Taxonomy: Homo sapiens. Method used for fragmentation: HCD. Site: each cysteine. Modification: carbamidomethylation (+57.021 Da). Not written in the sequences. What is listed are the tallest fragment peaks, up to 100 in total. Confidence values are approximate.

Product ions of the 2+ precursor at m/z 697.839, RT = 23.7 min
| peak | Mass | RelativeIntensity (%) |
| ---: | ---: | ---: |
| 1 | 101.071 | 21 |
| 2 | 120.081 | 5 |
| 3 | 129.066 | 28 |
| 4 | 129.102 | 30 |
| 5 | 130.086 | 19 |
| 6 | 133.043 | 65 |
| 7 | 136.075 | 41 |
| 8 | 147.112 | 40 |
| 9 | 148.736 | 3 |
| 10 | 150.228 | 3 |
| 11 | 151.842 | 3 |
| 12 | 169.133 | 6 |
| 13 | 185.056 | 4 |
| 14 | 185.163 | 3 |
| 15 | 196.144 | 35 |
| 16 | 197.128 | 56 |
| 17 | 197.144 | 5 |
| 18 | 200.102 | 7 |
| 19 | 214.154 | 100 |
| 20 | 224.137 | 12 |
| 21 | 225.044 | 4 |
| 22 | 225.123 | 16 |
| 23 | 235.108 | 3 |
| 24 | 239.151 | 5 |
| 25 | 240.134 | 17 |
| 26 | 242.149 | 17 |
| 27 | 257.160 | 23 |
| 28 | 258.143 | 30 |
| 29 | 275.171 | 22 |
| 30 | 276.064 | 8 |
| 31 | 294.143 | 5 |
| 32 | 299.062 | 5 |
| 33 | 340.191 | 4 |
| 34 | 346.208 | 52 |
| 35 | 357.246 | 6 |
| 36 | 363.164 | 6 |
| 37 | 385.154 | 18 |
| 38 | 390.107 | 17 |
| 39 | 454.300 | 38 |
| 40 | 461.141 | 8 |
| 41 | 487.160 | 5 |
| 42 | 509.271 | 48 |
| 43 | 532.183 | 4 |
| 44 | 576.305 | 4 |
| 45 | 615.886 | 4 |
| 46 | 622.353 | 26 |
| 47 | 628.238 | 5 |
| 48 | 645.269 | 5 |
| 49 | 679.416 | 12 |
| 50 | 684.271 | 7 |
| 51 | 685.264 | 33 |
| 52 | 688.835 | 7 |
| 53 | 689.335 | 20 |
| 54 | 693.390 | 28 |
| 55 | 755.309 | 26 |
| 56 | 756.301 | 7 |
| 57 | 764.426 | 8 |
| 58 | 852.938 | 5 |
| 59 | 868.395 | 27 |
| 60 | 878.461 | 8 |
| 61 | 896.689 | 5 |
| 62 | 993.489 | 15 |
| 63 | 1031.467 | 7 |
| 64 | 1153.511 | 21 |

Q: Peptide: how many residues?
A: The peptide has 12 residues.

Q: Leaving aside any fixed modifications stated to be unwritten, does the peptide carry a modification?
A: No modifications to list.

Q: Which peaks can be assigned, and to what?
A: 147.112 y1, 275.171 y2, 346.208 y3, 509.271 y4, 622.353 y5, 693.390 y6, 764.426 y7, 878.461 y8, 993.489 y9, 1153.511 y10, 242.149 b2, 129.102 y1-H2O, 130.086 y1-NH3, 257.160 y2-H2O, 258.143 y2-NH3, 224.137 b2-H2O, 225.123 b2-NH3, 385.154 b3-NH3, 684.271 b6-H2O, 685.264 b6-NH3, 755.309 b7-H2O, 756.301 b7-NH3, 868.395 b8-H2O, 1031.467 b9-H2O, 101.071 a1, 214.154 a2, 688.835 prec-H2O++, 689.335 prec-NH3++, 200.102 int(AQ), 235.108 int(YA), 276.064 int(CD), 363.164 int(YAQ), 390.107 int(CDN), 461.141 int(CDNA), 133.043 Imm-C(cam), 136.075 Imm-Y

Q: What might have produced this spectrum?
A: QICDNAALYAQK, probability 0.99

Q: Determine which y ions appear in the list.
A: y1, y2, y3, y4, y5, y6, y7, y8, y9 and y10.

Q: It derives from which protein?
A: Exportin-2 (CSE1L, P55060), residues 270 to 281.

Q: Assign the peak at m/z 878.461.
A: m/z 878.461 is identified as y8, representing the last 8 residues (NAALYAQK), charge 1+.